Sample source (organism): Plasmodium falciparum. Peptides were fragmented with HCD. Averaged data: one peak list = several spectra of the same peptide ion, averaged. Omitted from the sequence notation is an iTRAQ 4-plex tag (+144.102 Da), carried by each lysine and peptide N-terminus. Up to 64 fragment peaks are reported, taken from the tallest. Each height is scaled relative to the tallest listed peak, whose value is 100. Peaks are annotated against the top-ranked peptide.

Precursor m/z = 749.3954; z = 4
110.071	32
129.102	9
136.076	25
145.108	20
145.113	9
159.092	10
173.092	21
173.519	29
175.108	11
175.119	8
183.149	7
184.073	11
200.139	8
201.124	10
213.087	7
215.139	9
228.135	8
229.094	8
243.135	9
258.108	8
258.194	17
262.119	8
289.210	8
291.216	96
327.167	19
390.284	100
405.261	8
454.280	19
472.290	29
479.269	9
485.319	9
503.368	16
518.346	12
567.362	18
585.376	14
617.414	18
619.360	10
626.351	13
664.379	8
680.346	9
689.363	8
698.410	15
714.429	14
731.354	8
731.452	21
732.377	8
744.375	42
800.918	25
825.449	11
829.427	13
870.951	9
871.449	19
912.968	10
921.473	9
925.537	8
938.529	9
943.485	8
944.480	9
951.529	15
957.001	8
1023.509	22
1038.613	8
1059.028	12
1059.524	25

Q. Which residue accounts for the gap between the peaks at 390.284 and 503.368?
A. The observed gap, 113.084, agrees with the residue mass of leucine or isoleucine (L/I), 113.084.

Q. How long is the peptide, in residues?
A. It contains 25 residues.

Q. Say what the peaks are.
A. y1 +K at 291.22 | y2 +V at 390.28 | y3 +I at 503.37 | y4 +N at 617.41 | y5 +N at 731.45 | b1 +L at 258.19 | b3 +VD at 472.29 | b4 +L at 585.38 | b11^2 at 680.35 | b12^2 +Q at 744.38 | b13^2 +I at 800.92 | b14^2 +G at 829.43 | b18^2 at 1023.51 | b19^2 +A at 1059.03 | y5-NH3 at 714.43 | y12-NH3^2 at 689.36 | b3-H2O at 454.28 | b4-H2O at 567.36 | b15-H2O^2 at 870.95 | b15-NH3^2 at 871.45 | b16-H2O^2 at 921.47 | b17-H2O^2 at 957.00 | internal TA at 173.09 | internal NI-CO at 200.14 | internal LS at 201.12 | internal NI at 228.14 | internal NN at 229.09 | internal ADA at 258.11 | internal FN at 262.12 | imm. H at 110.07 | cleaved tag at 145.11 | b19^2 M+1 at 1059.52

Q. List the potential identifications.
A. LVDLSGTFMNHQIGTTADAFNNIVK, very strong

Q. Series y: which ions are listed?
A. y1, y2, y3, y4 and y5.

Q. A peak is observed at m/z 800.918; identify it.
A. Peak at m/z 800.918, assigned b13^2: the first 13 residues (LVDLSGTFMNHQI), charge 2+.

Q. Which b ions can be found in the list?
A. b1, b3, b4, b11, b12, b13, b14, b18 and b19.